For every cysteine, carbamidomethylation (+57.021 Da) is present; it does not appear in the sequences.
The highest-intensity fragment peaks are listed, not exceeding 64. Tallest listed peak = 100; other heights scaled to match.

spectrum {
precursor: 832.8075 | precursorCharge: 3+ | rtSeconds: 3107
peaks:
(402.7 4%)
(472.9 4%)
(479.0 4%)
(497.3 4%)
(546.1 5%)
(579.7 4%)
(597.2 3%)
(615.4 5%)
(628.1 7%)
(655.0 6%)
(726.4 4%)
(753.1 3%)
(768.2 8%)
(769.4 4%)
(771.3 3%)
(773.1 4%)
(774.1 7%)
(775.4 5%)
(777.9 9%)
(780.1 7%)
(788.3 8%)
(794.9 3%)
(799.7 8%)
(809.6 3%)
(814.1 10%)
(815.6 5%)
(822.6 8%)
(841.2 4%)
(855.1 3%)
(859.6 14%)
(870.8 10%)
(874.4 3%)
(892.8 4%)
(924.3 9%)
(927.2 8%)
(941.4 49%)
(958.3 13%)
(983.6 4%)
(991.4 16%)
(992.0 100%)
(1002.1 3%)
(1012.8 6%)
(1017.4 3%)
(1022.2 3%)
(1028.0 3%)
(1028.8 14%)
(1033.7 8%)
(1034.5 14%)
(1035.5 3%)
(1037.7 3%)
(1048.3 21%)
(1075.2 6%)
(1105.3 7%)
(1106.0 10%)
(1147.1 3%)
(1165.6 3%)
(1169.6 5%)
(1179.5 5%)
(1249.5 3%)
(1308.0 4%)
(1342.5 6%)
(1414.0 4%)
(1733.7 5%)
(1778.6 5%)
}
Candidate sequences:
1. TGQNITPETLVELAKIDNIVSLK [99%]
Modified residues: none | Formula: C110H190N28O37 | Calculated monoisotopic mass: 2495.3847 Da | Precursor mass error: +6.4 ppm | Intensity explained: 43% | Source protein: 4-hydroxy-tetrahydrodipicolinate synthase (dapA, A0A2T5IHH5) | Protein positions: 143-165 | Organism: Trichococcus patagoniensis
Peak annotations:
  497.3 b5-17
  597.2 b6-18
  615.4 b6
  777.9 y14(2+)
  788.3 y7
  855.1 b16(2+)
  924.3 b9-18
  941.4 y17(2+)
  992.0 y18(2+)
  1048.3 y19(2+)
  1106.0 y20(2+)
  1169.6 y21(2+)

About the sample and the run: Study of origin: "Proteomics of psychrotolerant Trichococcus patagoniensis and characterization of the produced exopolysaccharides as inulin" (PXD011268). The sample comes from Trichococcus patagoniensis. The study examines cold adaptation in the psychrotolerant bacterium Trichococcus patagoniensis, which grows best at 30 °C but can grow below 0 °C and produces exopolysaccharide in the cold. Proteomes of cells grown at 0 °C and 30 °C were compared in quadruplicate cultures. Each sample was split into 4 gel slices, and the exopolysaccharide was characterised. Sample details: strain: DSM 18806T; material: cells; treatment: growth at 30 °C; extract: French press lysate, in-gel tryptic digest; fraction: gel slice c. The proteins had been digested by trypsin. Setup: LTQ Orbitrap, CID. Expect fragment mass errors of up to 0.5 m/z.